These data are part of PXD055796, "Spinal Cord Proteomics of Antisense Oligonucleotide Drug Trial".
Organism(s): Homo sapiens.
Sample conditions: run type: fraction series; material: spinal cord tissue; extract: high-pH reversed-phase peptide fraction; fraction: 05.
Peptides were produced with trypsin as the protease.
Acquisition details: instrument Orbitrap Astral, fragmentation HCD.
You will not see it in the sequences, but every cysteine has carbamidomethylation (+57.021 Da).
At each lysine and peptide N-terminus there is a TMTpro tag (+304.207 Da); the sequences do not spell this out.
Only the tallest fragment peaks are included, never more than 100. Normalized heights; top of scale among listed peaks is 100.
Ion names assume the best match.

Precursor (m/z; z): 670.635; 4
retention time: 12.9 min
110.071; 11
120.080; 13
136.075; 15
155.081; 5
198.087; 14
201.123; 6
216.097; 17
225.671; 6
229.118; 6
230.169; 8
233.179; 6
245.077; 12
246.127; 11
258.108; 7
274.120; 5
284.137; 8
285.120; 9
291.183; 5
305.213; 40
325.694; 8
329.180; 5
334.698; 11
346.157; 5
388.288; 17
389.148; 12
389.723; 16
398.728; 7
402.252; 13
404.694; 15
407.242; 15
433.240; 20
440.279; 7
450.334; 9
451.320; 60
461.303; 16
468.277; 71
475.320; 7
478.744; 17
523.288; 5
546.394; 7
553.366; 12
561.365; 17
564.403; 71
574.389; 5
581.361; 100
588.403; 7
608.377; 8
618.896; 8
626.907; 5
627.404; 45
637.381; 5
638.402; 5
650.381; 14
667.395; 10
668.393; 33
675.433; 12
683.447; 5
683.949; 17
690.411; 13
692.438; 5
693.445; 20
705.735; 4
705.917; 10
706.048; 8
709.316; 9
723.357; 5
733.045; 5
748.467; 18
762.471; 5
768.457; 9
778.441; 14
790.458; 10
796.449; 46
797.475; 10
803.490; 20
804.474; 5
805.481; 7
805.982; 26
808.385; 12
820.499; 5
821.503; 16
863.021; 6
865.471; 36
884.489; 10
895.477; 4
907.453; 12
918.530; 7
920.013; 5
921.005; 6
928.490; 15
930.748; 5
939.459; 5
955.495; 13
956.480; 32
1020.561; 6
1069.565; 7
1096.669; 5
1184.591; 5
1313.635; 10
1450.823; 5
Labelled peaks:
imm. Y: 136.075
internal SQ-H2O: 198.087
internal IS: 201.123
internal SQ: 216.097
internal ID: 229.118
internal DE: 245.077
internal CI-CO: 246.127
internal QE: 258.108
internal CI: 274.120
cleaved tag: 305.213
internal ISQ: 329.180
internal CID: 389.148
y4-H2O++: 402.252
a1: 440.279
y1: 451.320
b1: 468.277
y2-H2O: 546.394
a2: 553.366
internal KQ: 561.365
y2: 564.403
b2: 581.361
y5-NH3++: 618.896
y5++: 627.404
b3-H2O: 650.381
b3: 668.393
y3-H2O: 675.433
y6++: 683.949
internal KQE: 690.411
y3: 693.445
y7++: 748.467
a4: 768.457
b4-H2O: 778.441
internal DEIK: 790.458
b4: 796.449
y8-NH3++: 797.475
y4-H2O: 803.490
y4-NH3: 804.474
y8++: 805.982
y4: 821.503
b10-H2O++: 921.005
a5: 928.490
b5-NH3: 939.459
b5: 956.480
b6: 1069.565
b7: 1184.591
b8: 1313.635
Assignment: YISQCIDEIKQELK 99%
Chemical formula: C101[13C]21H202N22[15N]6O35S
Explained intensity: 66%
Stretches of unproven order: none